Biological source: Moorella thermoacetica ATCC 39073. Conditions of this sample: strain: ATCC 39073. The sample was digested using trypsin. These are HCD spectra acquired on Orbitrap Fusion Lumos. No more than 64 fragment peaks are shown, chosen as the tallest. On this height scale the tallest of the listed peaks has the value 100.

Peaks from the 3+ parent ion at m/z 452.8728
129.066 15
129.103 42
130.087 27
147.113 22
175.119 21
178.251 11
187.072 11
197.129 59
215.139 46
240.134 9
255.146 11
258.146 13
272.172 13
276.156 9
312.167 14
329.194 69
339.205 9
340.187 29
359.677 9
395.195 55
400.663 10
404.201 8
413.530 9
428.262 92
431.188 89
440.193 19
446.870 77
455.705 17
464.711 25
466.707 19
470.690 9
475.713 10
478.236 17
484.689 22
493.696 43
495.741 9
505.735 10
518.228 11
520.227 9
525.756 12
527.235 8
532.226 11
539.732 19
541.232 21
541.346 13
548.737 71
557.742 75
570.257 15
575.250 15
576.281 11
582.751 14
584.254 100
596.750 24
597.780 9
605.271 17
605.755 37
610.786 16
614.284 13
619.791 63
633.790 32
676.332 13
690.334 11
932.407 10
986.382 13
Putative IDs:
1) EIGELIADAMEK with a calcium ion in place of two protons (+37.947 Da) (unlocalised) | low
Precursor neutral mass: 1355.597 Da
Ion assignments:
- y1, 147.113
- y2, 276.156
- y4, 478.236
- y10²⁺, 557.742
- y11²⁺, 614.284
- y1-H2O, 129.103
- y1-NH3, 130.087
- y2-H2O, 258.146
- y5-H2O, 575.250
- y9-H2O²⁺, 520.227
- y10-H2O²⁺, 548.737
- b9-H2O, 932.407
- a2, 215.139
- prec-H2O³⁺, 446.870